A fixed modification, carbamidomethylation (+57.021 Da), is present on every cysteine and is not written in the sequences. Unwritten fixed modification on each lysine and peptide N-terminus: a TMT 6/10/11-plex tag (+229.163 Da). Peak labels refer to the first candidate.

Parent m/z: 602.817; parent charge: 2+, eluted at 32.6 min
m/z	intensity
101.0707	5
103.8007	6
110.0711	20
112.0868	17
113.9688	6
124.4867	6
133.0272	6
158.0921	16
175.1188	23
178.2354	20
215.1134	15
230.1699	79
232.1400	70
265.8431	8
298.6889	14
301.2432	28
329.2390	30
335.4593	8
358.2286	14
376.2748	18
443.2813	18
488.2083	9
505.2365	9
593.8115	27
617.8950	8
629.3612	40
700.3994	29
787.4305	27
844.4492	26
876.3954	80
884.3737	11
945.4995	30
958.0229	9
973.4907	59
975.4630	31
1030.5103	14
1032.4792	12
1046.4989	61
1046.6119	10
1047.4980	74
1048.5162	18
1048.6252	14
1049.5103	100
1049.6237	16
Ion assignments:
- 175.1188: y1 +R
- 232.1400: y2 +G
- 505.2365: y5 +SGE
- 876.3954: y9
- 329.2390: b1 +V
- 443.2813: b3 +GG
- 629.3612: b4 +W
- 700.3994: b5 +A
- 787.4305: b6 +S
- 844.4492: b7 +G
- 973.4907: b8 +E
- 1030.5103: b9 +G
- 158.0921: y1-NH3
- 215.1134: y2-NH3
- 488.2083: y5-NH3
- 301.2432: a1
- 945.4995: a8
- 593.8115: prec-H2O(2+)
- 112.0868: imm R-NH3
- 230.1699: whole tag
Call: VGGWASGEGR (99%)
PTMs: only the fixed ones
Calculated mass: 1203.6199 Da
Intensity explained: 57%
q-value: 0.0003
Organism: Felis catus
Measured neutral mass: 1203.619 Da
Order not shown by the fragments: none

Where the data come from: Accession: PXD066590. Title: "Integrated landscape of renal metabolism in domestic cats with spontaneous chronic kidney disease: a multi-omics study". Species: Felis catus. Sample details: material: kidney medulla. Proteins were digested with trypsin. Which instrument? Orbitrap Fusion Lumos.